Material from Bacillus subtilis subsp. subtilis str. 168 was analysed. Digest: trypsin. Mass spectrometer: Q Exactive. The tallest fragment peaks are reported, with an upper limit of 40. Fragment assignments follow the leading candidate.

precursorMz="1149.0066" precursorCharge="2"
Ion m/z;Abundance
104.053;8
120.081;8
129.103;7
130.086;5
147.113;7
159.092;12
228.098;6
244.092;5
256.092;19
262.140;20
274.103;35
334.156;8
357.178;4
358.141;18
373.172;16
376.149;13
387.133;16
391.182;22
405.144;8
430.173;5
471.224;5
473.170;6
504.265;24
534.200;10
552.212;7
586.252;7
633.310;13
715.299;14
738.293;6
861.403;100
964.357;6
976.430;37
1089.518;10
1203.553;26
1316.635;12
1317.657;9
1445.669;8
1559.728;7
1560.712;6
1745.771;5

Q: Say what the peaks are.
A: y7+ (861.403), y8+ (976.430), b3+ (274.103), y10+ (1203.553), y4+ (504.265), y3+ (391.182), y2+ (262.140), b3-H2O+ (256.092), PME internal (358.141), y3-H2O+ (373.172), b4-H2O+ (387.133), PMEIED internal (715.299), y5+ (633.310), imm. W (159.092), y11+ (1316.635), b5-H2O+ (534.200), y9+ (1089.518), imm. F (120.081), FW internal (334.156), y12+ (1445.669), imm. M (104.053), b4+ (405.144), y1+ (147.113), y1-H2O+ (129.103), y13+ (1559.728), b5+ (552.212), b6+ (738.293), b8-NH3+ (964.357), DPME internal (473.170), y1-NH3+ (130.086), NE internal (244.092), PMEI internal (471.224), WNE internal (430.173), NEL internal (357.178)

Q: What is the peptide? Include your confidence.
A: DGTMFWNELNIDPMEIEDK - 99%